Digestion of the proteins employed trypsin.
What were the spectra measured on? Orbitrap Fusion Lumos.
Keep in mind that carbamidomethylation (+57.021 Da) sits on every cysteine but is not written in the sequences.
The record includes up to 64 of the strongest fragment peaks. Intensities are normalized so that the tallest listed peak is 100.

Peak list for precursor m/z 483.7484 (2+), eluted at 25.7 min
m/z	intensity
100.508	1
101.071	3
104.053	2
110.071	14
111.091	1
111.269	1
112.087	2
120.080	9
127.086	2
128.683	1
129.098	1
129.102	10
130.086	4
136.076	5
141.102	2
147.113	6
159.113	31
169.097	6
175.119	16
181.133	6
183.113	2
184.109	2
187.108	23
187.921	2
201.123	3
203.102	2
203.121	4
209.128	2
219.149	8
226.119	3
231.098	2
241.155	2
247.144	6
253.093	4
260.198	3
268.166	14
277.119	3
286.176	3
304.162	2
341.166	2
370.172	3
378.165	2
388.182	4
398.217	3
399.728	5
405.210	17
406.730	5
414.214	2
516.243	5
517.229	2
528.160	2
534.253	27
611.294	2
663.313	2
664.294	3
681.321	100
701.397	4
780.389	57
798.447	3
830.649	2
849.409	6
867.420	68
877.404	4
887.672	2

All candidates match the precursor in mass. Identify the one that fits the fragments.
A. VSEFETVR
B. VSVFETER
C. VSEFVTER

It's B: VSVFETER. Matched b and y ions: 4 for A, 10 for B and 6 for C.

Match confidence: 99%
Identified fragments:
m/z 112.087: imm R-17
m/z 120.080: imm F
m/z 159.113: a2
m/z 169.097: b2-18
m/z 175.119: y1
m/z 187.108: b2
m/z 203.102: int(ET-28)
m/z 219.149: int(VF-28)
m/z 231.098: int(ET)
m/z 247.144: int(VF)
m/z 268.166: b3-18
m/z 277.119: int(FE)
m/z 286.176: b3
m/z 304.162: y2
m/z 341.166: y5(2+)
m/z 378.165: int(FET)
m/z 388.182: y3-17
m/z 405.210: y3
m/z 516.243: y4-18
m/z 517.229: y4-17
m/z 534.253: y4
m/z 663.313: y5-18
m/z 664.294: y5-17
m/z 681.321: y5
m/z 780.389: y6
m/z 849.409: y7-18
m/z 867.420: y7